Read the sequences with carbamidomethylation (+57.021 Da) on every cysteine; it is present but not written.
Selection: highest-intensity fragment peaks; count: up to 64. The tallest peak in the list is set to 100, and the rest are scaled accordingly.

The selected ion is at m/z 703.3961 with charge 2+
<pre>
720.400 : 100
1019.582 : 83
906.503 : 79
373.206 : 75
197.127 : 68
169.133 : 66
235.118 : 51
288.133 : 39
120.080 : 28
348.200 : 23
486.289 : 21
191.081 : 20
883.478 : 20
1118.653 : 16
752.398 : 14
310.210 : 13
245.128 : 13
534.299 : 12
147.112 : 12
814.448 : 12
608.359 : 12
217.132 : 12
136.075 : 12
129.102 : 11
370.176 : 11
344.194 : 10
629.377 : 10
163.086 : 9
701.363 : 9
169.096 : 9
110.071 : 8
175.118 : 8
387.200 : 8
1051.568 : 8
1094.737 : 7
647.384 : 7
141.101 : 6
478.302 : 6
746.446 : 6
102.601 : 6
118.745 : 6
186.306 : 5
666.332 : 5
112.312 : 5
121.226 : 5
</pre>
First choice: [+43.0058]-FPVISVPHLPEK, probability 0.75; or something unlisted, probability 0.25
Neutral mass: 1404.778 Da
Fragment ions: 110.071 (imm(H)), 120.080 (imm(F)), 129.102 (y1-18), 147.112 (y1), 163.086 (a1), 169.133 (internal-PV-28), 191.081 (b1), 197.127 (internal-PV), 235.118 (internal-PH), 288.133 (b2), 310.210 (internal-PVI), 348.200 (internal-PHL), 373.206 (y3), 387.200 (b3), 486.289 (y4), 608.359 (y11^2+), 720.400 (y6), 906.503 (y8), 1019.582 (y9), 1118.653 (y10)

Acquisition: Source organism: Homo sapiens. Conditions of this sample: strain: peripheral blood mononuclear cells; material: whole cell lysate; extract: affinity pull-down on immobilised UNC0965 (biotinylated UNC0638). Digest: trypsin. Instrument used: Q Exactive. Processing: isotope clusters collapsed and converted to charge 1; other peaks left as measured.